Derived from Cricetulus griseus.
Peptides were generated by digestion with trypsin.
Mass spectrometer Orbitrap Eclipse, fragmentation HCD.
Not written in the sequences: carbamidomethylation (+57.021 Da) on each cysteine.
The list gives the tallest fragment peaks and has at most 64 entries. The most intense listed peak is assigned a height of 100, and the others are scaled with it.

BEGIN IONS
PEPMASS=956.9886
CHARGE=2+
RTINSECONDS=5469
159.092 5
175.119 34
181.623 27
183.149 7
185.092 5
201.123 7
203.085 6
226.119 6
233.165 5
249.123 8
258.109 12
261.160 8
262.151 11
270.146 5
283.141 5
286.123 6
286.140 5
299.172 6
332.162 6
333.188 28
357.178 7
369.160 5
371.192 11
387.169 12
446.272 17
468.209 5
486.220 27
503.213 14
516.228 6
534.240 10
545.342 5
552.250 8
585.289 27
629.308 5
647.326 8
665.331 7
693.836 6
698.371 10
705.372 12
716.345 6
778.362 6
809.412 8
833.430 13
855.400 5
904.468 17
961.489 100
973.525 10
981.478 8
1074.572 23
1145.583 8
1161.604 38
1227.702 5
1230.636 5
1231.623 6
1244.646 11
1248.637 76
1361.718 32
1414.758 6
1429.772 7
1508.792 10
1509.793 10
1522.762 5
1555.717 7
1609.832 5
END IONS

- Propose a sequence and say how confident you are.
  AMTTFLSSLGAQCVIASR
Estimated confidence: 99%
Not ruled out: none found

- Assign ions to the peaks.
    175.119 y1
  201.123 internal LS
  203.085 b2
  233.165 internal FL-CO
  249.123 internal TF
  261.160 internal FL
  262.151 y2
  286.123 b3-H2O
  333.188 y3
  387.169 b4-H2O
  446.272 y4
  534.240 b5-H2O
  545.342 y5
  552.250 b5
  647.326 b6-H2O
  665.331 b6
  705.372 y6
  833.430 y7
  904.468 y8
  961.489 y9
  1074.572 y10
  1161.604 y11
  1230.636 y12-H2O
  1248.637 y12
  1361.718 y13
  1508.792 y14
  1509.793 y14 isotope
  1609.832 y15

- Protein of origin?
  2,4-dienoyl-CoA reductase [(3E)-enoyl-CoA-producing], mitochondrial (Decr1, A0A8C2MHH5), residues 74 to 91 (not unique: other genes encoding it, 2).

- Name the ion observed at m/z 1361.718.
  The peak at m/z 1361.718 comes from y13, that is, the last 13 residues (LSSLGAQCVIASR), charge 1+.